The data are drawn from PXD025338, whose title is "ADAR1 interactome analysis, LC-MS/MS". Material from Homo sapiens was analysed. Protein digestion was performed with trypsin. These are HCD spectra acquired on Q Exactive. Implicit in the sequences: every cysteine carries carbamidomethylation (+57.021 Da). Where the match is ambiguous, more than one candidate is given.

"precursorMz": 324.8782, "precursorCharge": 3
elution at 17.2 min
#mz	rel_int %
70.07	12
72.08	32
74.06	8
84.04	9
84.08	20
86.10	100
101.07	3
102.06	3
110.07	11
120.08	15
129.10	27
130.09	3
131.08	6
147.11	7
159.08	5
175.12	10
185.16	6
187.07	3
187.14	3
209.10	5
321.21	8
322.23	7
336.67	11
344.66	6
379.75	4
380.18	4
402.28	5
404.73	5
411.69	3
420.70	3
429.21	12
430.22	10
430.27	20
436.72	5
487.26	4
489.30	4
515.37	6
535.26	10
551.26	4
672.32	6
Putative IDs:
* LTDKIVRK (confidence 0.99)
Calculated monoisotopic mass: 971.6128 Da; Error: +0.0 ppm; Bond coverage: 6 of 7; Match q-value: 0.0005; Protein's organism: Homo sapiens; Observed mass: 971.613 Da; Order taken from the database: V6-R7
Explained peaks: imm. V = 72.08, y(1)++ = 74.06, imm. K-NH3 = 84.08, imm. L/I = 86.10, y(1)-H2O = 129.10, y(1)-NH3 = 130.09, y(1) = 147.11, a(2) = 187.14, y(5)++ = 322.23, y(6)++ = 379.75, y(3) = 402.28, y(7)++ = 430.27, y(4) = 515.37